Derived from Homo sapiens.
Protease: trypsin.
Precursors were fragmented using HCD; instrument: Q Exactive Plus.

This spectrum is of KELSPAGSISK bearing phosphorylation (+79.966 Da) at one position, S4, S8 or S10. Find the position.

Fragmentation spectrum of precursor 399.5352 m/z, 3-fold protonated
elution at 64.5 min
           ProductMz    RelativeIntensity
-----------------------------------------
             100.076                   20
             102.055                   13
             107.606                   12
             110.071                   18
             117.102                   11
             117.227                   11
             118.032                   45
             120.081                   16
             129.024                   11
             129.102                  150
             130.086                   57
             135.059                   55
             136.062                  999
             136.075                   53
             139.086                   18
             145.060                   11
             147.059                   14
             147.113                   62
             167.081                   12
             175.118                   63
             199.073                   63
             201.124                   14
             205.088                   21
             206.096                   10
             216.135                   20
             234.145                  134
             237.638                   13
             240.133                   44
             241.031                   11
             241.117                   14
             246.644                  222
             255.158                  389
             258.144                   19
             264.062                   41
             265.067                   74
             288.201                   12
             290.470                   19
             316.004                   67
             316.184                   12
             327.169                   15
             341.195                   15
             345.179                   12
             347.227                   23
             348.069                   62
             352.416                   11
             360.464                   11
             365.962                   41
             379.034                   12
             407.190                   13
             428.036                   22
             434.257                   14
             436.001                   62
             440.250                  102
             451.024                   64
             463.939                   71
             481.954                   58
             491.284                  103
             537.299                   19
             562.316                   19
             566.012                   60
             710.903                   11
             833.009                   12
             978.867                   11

The peptide is KELS[Phospho]PAGSISK, with the modification on S4. Looking at y4 at 434.257, y5 at 491.284 and y6 at 562.316, the match is with S4, not with S8. Looking at y2 at 234.145, y3 at 347.227 and y5 at 491.284, the match is with S4, not with S10.

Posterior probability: 0.99
Marked peaks: 102.06 imm(E) | 129.10 y1-18 | 130.09 y1-17 | 147.11 y1 | 216.14 y2-18 | 234.15 y2 | 240.13 b2-18 | 241.12 b2-17 | 258.14 b2 | 347.23 y3 | 434.26 y4 | 440.25 b4-98 | 491.28 y5 | 537.30 b5-98 | 562.32 y6